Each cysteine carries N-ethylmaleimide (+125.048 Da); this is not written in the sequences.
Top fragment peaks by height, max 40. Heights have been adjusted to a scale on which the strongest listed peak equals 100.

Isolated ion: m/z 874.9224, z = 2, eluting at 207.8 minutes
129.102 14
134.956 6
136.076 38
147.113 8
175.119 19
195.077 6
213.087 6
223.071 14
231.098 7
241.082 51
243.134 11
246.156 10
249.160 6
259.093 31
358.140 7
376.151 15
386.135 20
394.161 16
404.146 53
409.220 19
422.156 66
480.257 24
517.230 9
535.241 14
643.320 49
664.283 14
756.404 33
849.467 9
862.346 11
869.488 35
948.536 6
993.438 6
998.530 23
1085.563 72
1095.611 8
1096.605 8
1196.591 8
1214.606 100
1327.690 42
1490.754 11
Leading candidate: [+42.0106]-ESYIESELIYAYAR, good
Mods: acetylation on the N-terminus | Formula: C80H117N17O27 | Calculated monoisotopic mass: 1747.8305 Da | Explained intensity: 85% | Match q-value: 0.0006 | Neutral mass: 1747.830 Da
What each peak is:
  175.119 y1
  246.156 y2
  409.220 y3
  480.257 y4
  643.320 y5
  756.404 y6
  869.488 y7
  998.530 y8
  1085.563 y9
  1214.606 y10
  1327.690 y11
  1490.754 y12
  259.093 b2
  422.156 b3
  535.241 b4
  664.283 b5
  993.438 b8
  1196.591 y10-18
  241.082 b2-18
  404.146 b3-18
  517.230 b4-18
  862.346 b7-18
  231.098 a2
  394.161 a3
  243.134 internal-IE
  136.076 immonium Y

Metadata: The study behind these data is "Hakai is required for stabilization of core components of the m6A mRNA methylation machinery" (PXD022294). The specimen is from Drosophila melanogaster. Recorded for this sample: strain: S2R+; material: cells; genotype: control knockdown (lacZ dsRNA). The proteins underwent trypsin digestion. The instrument was Q Exactive Plus, and the fragmentation method was HCD.